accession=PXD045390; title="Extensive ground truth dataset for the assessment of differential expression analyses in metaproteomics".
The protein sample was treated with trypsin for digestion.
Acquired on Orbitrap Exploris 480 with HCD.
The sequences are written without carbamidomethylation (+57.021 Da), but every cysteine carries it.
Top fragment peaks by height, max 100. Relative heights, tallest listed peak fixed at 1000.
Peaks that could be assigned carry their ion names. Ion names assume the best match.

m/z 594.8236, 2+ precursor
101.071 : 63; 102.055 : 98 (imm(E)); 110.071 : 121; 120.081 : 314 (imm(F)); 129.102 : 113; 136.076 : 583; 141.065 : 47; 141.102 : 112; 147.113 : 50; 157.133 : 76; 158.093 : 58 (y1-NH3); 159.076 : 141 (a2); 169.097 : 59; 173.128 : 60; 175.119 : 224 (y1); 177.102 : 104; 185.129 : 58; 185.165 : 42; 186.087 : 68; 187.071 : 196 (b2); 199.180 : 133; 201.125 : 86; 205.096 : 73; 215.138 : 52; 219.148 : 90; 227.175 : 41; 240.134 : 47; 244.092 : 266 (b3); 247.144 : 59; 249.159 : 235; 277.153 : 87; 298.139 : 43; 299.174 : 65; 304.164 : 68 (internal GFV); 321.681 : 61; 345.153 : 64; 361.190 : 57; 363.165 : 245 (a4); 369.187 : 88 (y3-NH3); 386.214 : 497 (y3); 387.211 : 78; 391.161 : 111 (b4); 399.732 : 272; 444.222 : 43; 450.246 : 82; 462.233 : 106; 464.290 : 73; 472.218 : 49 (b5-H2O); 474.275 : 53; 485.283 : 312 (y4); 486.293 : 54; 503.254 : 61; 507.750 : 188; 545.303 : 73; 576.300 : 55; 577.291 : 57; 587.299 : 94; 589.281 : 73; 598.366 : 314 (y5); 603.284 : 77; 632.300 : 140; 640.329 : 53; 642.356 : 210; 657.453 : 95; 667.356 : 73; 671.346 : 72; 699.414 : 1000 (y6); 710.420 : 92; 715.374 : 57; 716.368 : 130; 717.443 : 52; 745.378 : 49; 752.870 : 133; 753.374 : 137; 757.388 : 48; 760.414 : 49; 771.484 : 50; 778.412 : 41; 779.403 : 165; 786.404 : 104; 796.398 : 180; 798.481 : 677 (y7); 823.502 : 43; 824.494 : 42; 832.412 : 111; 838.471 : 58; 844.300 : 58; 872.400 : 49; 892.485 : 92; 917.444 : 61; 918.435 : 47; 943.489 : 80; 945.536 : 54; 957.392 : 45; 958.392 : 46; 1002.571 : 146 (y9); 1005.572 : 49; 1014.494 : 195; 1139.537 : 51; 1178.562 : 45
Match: GEGFVTLVPNR
Posterior probability: 99%
Mods: none
Elemental formula: C53H85N15O16
Theoretical neutral mass: 1187.6299 Da
Error: +2.3 ppm
Backbone bonds with an ion: 8 of 10
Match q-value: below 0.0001